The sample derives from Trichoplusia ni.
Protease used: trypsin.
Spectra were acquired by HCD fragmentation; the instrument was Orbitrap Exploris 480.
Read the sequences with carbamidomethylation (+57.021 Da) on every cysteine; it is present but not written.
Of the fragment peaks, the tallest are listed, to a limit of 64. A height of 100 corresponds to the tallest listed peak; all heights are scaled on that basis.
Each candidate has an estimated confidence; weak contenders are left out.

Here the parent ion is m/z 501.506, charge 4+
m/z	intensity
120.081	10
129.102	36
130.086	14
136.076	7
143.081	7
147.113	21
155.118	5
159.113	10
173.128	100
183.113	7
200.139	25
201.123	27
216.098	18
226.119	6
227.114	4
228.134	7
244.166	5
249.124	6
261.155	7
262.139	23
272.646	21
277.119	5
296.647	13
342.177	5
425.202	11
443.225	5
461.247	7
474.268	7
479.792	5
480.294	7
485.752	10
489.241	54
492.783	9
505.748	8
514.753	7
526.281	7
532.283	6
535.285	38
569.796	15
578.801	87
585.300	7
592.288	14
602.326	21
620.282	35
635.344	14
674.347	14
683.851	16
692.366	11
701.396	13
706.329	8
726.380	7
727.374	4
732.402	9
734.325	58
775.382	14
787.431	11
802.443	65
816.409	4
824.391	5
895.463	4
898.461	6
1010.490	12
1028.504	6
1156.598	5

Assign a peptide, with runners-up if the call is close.
SRTSGMNISVSRSSKYDK
Reliability: 99%

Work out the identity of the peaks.
int(IS-CO) 173.128, y10²⁺ 578.801, b7 734.325, b5 489.241, y9²⁺ 535.285, y1-H2O 129.102, b6 620.282, int(IS) 201.123, int(NI-CO) 200.139, y2 262.139, y1 147.113, y12-NH3²⁺ 683.851, y10-H2O²⁺ 569.796, y1-NH3 130.086, y11²⁺ 635.344, a6 592.288, y3 425.202, y12²⁺ 692.366, y8²⁺ 485.752, a7 706.329, immonium Y 136.076, int(IS-H2O) 183.113, int(NI) 228.134, a5 461.247, y9-H2O²⁺ 526.281, y10 1156.598, b2-NH3 227.114

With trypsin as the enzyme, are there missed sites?
3 skipped, after R2, R12 and K15.